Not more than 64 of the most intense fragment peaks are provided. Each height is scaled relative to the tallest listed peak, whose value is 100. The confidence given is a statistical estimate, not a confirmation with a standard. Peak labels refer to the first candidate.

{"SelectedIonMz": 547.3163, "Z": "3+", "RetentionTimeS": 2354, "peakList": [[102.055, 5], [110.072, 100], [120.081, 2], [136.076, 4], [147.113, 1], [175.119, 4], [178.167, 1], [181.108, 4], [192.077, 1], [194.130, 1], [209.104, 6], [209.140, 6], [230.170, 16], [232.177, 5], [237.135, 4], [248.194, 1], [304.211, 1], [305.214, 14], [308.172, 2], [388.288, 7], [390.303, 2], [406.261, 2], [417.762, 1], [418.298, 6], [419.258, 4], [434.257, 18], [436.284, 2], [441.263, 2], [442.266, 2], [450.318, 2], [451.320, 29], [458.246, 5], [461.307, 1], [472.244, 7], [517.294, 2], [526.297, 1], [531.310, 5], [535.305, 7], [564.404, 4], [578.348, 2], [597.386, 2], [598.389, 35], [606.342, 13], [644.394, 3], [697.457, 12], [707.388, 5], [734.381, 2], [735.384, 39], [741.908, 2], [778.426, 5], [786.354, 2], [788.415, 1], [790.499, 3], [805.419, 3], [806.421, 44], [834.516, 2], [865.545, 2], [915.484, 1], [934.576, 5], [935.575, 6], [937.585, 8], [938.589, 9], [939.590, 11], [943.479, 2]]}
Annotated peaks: 110.07 [imm(H)] | 806.42 [b5] | 735.38 [b4] | 598.39 [y2] | 451.32 [y1] | 434.26 [b1] | 305.21 [whole tag] | 606.34 [b3] | 697.46 [y3] | 535.31 [b2] | 472.24 [b6^2] | 209.14 [int. HV-CO] | 209.10 [int. AH] | 102.06 [imm(E)] | 707.39 [a4] | 778.43 [a5] | 181.11 [int. AH-CO] | 237.14 [int. HV] | 406.26 [a1] | 834.52 [y4] | 943.48 [b6] | 308.17 [int. AHV] | 578.35 [a3] | 120.08 [imm(F)] | 517.29 [b2-H2O] | 417.76 [y4^2] | 915.48 [a6] | 788.42 [b5-H2O]
Interpretation: (tmtpro)-ETAEAHVFK(tmtpro)
Probability correct: 99%
Modified residues: a TMTpro tag on the N-terminus and a TMTpro tag on K9; Elemental formula: C62[13C]14H120N14[15N]4O21; Calculated mass: 1638.9227 Da; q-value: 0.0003; Neutral mass: 1638.927 Da; Residues whose order the peaks leave open: none

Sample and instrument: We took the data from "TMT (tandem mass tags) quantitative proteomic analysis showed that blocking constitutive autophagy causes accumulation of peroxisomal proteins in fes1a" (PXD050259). organism=Arabidopsis thaliana. The sample: material: seedlings; medium: MS solid medium. Digestion of the proteins employed trypsin. Instrument: Q Exactive HF (fragmentation by HCD).